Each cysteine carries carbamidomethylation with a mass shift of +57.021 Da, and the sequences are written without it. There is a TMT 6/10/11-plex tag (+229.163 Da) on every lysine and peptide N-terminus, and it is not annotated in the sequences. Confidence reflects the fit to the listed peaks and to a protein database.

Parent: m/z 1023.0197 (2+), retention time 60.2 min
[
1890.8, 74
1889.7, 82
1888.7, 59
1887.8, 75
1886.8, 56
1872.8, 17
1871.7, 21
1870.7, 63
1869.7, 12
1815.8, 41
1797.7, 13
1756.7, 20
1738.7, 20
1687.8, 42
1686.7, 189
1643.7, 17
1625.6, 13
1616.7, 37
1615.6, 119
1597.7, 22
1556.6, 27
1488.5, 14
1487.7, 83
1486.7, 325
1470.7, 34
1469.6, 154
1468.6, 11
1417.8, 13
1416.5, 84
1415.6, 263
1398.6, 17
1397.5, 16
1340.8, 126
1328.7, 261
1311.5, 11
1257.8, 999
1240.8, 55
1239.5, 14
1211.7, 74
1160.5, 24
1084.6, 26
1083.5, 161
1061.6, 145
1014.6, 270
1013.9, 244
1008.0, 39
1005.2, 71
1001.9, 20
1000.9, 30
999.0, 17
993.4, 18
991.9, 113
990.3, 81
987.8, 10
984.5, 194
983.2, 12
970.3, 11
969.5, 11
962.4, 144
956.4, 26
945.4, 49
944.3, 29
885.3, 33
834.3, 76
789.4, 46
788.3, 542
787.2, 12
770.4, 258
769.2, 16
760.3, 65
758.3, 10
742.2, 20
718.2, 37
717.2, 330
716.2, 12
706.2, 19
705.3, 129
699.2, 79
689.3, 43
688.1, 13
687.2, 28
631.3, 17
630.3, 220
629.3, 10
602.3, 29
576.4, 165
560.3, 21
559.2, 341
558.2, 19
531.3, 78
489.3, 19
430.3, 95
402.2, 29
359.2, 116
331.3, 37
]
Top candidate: EAEASAPVVQEESSINR
Reliability: 99%
Other possibilities: none
Mods: only the fixed ones | Chemical formula: C82[13C]4H142N23[15N]O33 | Explained intensity: 81% | From protein: PHD finger protein 24 (Phf24, Q80TL4) | Residues: 60-76 | Taxon: Mus musculus | Observed mass: 2044.025 Da
Fragment matches:
1257.8  y11
788.3  b6
559.2  b3
717.2  b5
1486.7  y14
1415.6  y13
1328.7  y12
770.4  b6-H2O
1013.9  parent-H2O++
630.3  b4
984.5  b8
1686.7  y16
576.4  y5
1083.5  b9
1469.6  b12
1061.6  y9
962.4  y8
705.3  y6
1340.8  b11
1615.6  y15
359.2  b1
430.3  b2
1416.5  y13 iso1
1487.7  y14 iso1
699.2  b5-H2O
834.3  y7
1211.7  b10
760.3  a6
945.4  y8-NH3
789.4  b6 iso1
689.3  a5
1687.8  y16 iso1
718.2  b5 iso1
331.3  a1
1616.7  y15 iso1
1470.7  b12 iso1
885.3  b7
944.3  y8-H2O
602.3  a4
687.2  y6-H2O
1556.6  b13
1084.6  b9 iso1
956.4  a8
1160.5  y10
1597.7  y15-H2O
560.3  b3 iso1
1756.7  b15
1738.7  b15-H2O
489.3  y4
706.2  y6 iso1
631.3  b4 iso1
688.1  y6-H2O iso1

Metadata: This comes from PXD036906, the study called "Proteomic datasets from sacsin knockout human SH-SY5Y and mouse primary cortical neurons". The sample originates from Mus musculus. The digestion used trypsin. Ions fragmented via CID. The fragment scans are low resolution (about ±0.5 m/z).